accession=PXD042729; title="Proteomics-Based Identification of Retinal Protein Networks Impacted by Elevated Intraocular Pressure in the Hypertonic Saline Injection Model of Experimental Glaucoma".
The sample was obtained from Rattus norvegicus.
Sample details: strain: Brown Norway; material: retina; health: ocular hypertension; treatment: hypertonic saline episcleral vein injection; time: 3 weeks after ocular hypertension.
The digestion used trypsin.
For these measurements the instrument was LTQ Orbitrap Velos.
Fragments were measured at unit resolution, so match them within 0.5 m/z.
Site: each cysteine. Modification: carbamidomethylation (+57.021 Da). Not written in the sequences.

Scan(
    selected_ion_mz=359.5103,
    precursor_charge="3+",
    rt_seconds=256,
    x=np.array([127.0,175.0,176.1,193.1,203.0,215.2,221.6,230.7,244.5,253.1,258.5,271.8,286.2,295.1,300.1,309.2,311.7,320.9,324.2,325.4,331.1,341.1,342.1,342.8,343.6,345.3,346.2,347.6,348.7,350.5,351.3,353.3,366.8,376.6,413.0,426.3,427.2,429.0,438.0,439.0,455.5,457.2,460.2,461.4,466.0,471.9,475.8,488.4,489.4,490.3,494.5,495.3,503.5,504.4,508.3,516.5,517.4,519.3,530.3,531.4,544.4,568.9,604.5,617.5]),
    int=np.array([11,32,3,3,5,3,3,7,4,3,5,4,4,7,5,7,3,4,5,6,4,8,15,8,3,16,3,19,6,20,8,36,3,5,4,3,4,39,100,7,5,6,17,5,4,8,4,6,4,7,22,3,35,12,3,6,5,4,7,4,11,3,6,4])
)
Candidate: AMREEN(+0.98)GLR (prob. 98%)
Chemical formula: C42H73N15O16S | Calculated mass: 1075.5080 Da | Explained intensity: 39% | Backbone bonds with an ion: 5 of 8 | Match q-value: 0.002 | Protein's organism: Rattus norvegicus
Fragment annotation: y1 (175.0); b2 (203.0); b3-17 (342.1); y3 (345.3); y7^2 (438.0); y4 (460.2); y4 13C (461.4); y8-18^2 (494.5); y8^2 (503.5)